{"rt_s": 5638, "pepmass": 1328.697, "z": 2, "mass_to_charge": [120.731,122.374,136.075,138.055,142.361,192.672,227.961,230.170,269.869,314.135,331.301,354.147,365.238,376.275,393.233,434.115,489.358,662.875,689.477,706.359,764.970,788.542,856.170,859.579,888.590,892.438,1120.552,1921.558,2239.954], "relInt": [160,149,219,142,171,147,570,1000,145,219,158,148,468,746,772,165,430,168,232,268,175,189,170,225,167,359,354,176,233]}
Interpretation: [TMT6plex]-YPSEWIDEQEYQAVSLIK[TMT6plex]
Estimated confidence: 99%
Molecular formula: C117[13C]8H188N24[15N]2O37
Theoretical neutral mass: 2655.3838 Da
Bonds covered: 9 of 17
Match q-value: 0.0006
Interpreted peaks: {"imm. Y": 136.075, "cleaved tag": 230.170, "int PSE": 314.135, "a1": 365.238, "y1": 376.275, "b1": 393.233, "y2": 489.358, "y4": 689.477, "b4": 706.359, "y5": 788.542, "y6": 859.579, "b5": 892.438, "b7": 1120.552}

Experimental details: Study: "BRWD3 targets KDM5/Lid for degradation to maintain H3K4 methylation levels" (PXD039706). Material from Drosophila melanogaster was analysed. Recorded for this sample: material: embryos; time: 18-24 h after egg laying; extract: anti-HA immunoprecipitation; mixed conditions: BRWD3-HA IP and Oregon-R control IP, 3 replicates each. Digestion enzyme: trypsin. Spectra were recorded on Orbitrap Fusion using HCD fragmentation.